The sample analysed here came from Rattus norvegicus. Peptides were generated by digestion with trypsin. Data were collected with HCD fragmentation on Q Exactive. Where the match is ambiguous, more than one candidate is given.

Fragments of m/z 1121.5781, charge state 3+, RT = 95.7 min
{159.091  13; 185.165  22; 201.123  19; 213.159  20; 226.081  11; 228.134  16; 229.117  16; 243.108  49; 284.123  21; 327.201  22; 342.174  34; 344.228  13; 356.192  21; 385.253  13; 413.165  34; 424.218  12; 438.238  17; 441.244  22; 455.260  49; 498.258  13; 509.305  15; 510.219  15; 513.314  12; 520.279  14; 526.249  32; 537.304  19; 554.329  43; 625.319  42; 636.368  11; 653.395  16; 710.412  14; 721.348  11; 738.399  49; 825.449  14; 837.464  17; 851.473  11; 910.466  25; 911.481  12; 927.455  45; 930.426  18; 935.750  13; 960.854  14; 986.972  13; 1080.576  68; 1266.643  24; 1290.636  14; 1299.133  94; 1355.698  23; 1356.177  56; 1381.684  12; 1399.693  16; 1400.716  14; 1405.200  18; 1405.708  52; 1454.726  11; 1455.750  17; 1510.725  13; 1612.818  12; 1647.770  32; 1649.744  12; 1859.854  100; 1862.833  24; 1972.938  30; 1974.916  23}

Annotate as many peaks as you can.
185.165 a2
213.159 b2
228.134 internal LN
243.108 internal NQ
284.123 internal PGE
327.201 b3
342.174 internal NQV
356.192 internal LNQ
385.253 y3
413.165 internal PGEE
438.238 b4-NH3
441.244 internal NQVV
455.260 b4
513.314 y4
526.249 internal PGEEL
537.304 b5-NH3
554.329 b5
625.319 internal PGEELV
636.368 b6-NH3
653.395 b6
910.466 y9
930.426 y18^2+
986.972 y19^2+
1080.576 y11
1266.643 y13
1299.133 y25^2+
1381.684 y14
1405.200 y27^2+
1405.708 y27^2+ iso1
1454.726 y28^2+
1510.725 y15
1647.770 y16
1859.854 y18
1972.938 y19

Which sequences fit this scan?
VLNQVVLPGEELVLPDHEDADGLGGPGEQPLR
Probability: 99%
Alternatives: none

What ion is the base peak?
For m/z 1859.854, the assignment is y18: the last 18 residues (PDHEDADGLGGPGEQPLR), charge 1+.

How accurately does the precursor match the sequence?
A theoretical m/z of 1121.5791 puts the error at -0.9 ppm.